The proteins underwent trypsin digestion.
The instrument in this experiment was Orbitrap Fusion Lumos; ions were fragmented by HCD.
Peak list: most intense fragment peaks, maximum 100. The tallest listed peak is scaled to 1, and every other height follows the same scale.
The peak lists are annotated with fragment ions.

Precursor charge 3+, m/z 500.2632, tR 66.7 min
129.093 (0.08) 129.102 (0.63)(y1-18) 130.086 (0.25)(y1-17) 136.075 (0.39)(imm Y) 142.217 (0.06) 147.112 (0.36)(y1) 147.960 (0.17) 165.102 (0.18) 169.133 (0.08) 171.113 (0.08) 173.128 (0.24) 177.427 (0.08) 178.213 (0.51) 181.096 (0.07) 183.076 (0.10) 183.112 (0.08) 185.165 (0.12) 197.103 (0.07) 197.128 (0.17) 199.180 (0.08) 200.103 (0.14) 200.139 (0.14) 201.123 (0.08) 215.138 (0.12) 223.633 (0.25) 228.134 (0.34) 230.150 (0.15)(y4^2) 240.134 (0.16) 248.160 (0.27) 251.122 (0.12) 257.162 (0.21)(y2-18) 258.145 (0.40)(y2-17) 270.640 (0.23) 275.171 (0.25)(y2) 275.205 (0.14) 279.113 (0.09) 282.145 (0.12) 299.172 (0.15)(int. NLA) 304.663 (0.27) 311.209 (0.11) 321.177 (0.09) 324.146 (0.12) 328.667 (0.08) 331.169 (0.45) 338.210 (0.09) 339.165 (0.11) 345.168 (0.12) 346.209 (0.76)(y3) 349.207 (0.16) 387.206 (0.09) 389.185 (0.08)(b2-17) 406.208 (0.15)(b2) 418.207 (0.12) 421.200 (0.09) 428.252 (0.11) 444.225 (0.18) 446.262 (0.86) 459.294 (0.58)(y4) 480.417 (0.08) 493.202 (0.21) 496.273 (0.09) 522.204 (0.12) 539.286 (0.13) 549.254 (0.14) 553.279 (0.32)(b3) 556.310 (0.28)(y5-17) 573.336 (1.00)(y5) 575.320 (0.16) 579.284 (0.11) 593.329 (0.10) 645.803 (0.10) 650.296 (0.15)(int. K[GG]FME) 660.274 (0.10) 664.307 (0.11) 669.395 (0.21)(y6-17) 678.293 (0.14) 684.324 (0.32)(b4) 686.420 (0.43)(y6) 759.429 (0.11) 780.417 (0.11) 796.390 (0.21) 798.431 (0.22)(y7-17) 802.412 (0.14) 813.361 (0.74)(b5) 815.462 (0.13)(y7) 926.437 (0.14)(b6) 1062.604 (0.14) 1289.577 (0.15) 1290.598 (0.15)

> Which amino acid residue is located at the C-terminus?
Lysine, symbol K.

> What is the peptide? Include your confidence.
YK[GG]FMELNLAQK (prob. 99%)

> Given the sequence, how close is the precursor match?
The theoretical m/z is 500.2623, which gives an error of +1.9 ppm.

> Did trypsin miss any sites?
There are none.

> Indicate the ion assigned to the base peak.
Ion y5 is the peak at m/z 573.336: the last 5 residues (NLAQK), charge 1+.

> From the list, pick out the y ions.
y1, y2, y3, y4, y5, y6 and y7.